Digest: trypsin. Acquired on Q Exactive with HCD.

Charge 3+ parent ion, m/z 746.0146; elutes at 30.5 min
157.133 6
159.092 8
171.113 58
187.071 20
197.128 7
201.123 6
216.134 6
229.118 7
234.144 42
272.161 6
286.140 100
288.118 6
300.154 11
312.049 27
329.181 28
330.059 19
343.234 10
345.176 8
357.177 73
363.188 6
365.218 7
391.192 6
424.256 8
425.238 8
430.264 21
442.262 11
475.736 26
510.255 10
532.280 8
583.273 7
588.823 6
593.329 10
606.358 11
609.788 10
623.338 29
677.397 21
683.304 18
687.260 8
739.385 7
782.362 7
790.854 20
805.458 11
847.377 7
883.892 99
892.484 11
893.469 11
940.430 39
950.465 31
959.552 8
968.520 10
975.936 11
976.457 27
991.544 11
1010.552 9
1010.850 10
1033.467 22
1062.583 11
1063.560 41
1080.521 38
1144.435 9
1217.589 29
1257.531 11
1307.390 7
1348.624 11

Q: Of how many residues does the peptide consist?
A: It contains 21 residues.

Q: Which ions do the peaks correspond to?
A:
mz,ion
234.144,y2
363.188,y3
510.255,y4
623.338,y5
1080.521,y10
1217.589,y11
1348.624,y12
790.854,y14^2
883.892,y16^2
940.430,y17^2
975.936,y18^2
1033.467,y19^2
171.113,b2
286.140,b3
357.177,b4
216.134,y2-H2O
345.176,y3-H2O
329.181,a4
187.071,internal DA
201.123,internal LD-CO
229.118,internal LD
288.118,internal GET
300.154,internal LDA

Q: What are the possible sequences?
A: GLDAIGETMMHGGDIDLFESK (99%)
Another precursor seems to contribute: NRPEDAPIGLIAVDALYSPVK, charge 3, m/z 746.74; its peaks: y3 343.234, y4 430.264, y5 593.329, y8 892.484, b9 950.465, y9 991.544, y10 1062.583, b10 1063.560